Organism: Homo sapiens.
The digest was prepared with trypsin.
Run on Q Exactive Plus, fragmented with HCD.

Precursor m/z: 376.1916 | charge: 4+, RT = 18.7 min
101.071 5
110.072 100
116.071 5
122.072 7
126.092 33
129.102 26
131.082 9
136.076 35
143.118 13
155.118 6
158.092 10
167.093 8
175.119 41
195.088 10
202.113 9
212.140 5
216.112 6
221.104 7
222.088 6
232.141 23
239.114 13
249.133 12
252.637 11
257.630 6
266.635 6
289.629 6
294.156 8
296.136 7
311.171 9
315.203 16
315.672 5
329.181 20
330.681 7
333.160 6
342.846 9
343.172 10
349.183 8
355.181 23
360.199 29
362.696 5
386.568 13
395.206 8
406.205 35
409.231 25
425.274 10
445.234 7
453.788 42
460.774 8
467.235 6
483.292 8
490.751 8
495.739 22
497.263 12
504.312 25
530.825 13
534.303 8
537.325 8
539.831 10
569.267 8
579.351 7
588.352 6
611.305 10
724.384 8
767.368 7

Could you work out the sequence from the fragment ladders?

Taking the precursor at m/z 376.1916 with its charge of 4+, we get a neutral mass of 1500.737 Da.

The y ions, taken from the C-terminus, build up from water plus a proton (19.018):
y1 175.119: +156.101 = R
y2 232.141: +57.022 = G
y3 360.199: +128.058 = Q
y4 497.263: +137.064 = H
y5 611.305: +114.042 = N
y6 724.384: +113.079 = L/I
What is left from the last y ion to MH+: 777.36 = an unassigned stretch

The b series goes from the N-terminus, and its starting value is a proton (1.007):
b2 239.114: +238.107 = possibly H + T
b3 296.136: +57.022 = G
b4 395.206: +99.070 = V

From b 395.206, y 724.384 and the neutral mass: 383.16 = an unassigned stretch

Combined: <gap 238.107>GV<gap 383.16>LNHQGR. These steps give only the mass of each gap. Leu and Ile weigh the same, so both are written L.

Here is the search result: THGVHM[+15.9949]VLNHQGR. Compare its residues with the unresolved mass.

The gap of 238.107 is TH, calculated 238.107.
The gap of 383.16 is HM[+15.9949]V, calculated 383.163.
Whole peptide: calculated 1500.737 Da, measured 1500.737.

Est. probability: 99%
What each peak is: 101.071 Imm-Q, 110.072 Imm-H, 158.092 y1-NH3, 175.119 y1, 221.104 b2-H2O, 232.141 y2, 239.114 b2, 249.133 y4++, 257.630 b5-H2O++, 266.635 b5++, 294.156 internal-HGV, 296.136 b3, 343.172 y3-NH3, 360.199 y3, 362.696 y6++, 395.206 b4, 497.263 y4, 611.305 y5, 724.384 y6